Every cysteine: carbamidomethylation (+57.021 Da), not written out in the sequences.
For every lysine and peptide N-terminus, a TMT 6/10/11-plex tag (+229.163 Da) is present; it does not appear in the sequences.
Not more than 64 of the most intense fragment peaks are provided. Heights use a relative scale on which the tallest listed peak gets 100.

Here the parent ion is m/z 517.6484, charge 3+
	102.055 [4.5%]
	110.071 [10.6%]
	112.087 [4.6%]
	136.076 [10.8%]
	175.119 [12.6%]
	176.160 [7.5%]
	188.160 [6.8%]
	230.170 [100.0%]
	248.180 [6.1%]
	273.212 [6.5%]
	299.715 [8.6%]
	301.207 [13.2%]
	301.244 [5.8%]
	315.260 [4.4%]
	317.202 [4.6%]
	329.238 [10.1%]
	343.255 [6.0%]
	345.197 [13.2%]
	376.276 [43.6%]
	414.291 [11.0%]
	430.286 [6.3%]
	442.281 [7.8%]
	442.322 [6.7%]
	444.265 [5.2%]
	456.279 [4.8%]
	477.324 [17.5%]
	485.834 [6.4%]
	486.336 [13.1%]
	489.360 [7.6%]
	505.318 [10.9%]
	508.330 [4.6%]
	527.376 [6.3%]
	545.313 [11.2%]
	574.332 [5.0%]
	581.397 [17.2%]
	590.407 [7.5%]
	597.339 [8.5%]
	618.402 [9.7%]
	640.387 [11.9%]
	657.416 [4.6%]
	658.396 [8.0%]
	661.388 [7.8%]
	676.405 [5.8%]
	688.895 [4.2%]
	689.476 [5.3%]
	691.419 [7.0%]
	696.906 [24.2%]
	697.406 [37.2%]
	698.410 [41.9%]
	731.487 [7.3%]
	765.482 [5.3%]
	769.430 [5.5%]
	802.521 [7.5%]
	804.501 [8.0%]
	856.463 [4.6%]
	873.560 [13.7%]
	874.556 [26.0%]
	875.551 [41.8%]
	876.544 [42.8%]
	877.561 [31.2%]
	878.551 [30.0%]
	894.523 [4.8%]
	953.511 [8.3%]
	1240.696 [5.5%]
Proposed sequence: VLRPSEYTK
Confidence: almost certain, 99%
Precursor error: -0.0 ppm
Intensity explained: 32%
Species: Rattus norvegicus
Residues whose order the peaks leave open: none
Matched peaks: 376.276 (y1) | 477.324 (y2) | 640.387 (y3) | 769.430 (y4) | 856.463 (y5) | 953.511 (y6) | 329.238 (b1) | 442.322 (b2) | 299.715 (b3^2+) | 456.279 (b6^2+) | 581.397 (b3-17) | 765.482 (b5-17) | 894.523 (b6-17) | 301.244 (a1) | 102.055 (imm(E)) | 112.087 (imm(R-17)) | 136.076 (imm(Y)) | 230.170 (intact tag)

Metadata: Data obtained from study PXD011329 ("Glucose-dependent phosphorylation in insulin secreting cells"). In terms of species, the sample is from Rattus norvegicus. Experimental condition: strain: INS-1E; material: cell lysate; medium: Krebs-Ringer bicarbonate HEPES buffer; multiplexed conditions: high glucose 16.7 mM and low glucose 2.5 mM at 5, 30 and 60 min. The digesting enzyme was trypsin. Instrument: LTQ Orbitrap Elite.